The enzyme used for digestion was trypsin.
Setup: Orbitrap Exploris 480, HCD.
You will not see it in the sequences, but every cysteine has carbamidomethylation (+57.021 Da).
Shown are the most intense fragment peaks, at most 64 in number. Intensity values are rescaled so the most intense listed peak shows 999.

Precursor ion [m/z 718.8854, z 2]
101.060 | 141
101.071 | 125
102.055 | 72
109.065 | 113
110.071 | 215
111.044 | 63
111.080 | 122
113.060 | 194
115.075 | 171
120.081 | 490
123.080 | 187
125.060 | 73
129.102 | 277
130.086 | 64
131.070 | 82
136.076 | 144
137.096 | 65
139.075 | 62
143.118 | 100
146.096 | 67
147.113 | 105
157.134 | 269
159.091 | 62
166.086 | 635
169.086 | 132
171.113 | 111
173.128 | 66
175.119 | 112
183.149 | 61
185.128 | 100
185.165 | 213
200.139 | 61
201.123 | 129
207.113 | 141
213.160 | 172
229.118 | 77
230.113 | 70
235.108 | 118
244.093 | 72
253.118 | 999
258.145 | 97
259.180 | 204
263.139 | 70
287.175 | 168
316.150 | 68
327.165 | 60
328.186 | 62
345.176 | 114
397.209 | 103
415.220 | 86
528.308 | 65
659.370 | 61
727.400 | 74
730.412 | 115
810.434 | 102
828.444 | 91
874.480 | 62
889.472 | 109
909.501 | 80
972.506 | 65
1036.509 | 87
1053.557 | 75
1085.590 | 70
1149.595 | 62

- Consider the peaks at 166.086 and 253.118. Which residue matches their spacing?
  The difference is 87.032, which corresponds to serine (S), residue mass 87.032.

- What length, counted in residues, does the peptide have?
  Its length is 14 residues.

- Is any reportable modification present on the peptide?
  No, none.

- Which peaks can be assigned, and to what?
  101.071: immonium Q, 120.081: immonium F, 166.086: y1, 185.165: a2, 213.160: b2, 235.108: y2-18, 253.118: y2, 258.145: internal SGI, 316.150: internal LDS, 328.186: b3, 345.176: internal TVSG, 397.209: b4-18, 415.220: b4, 528.308: b5, 727.400: b7, 810.434: b8-18, 828.444: b8, 909.501: b9-18, 1053.557: b11-18

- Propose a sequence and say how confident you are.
  VLDSIAQTVSGISF - 99%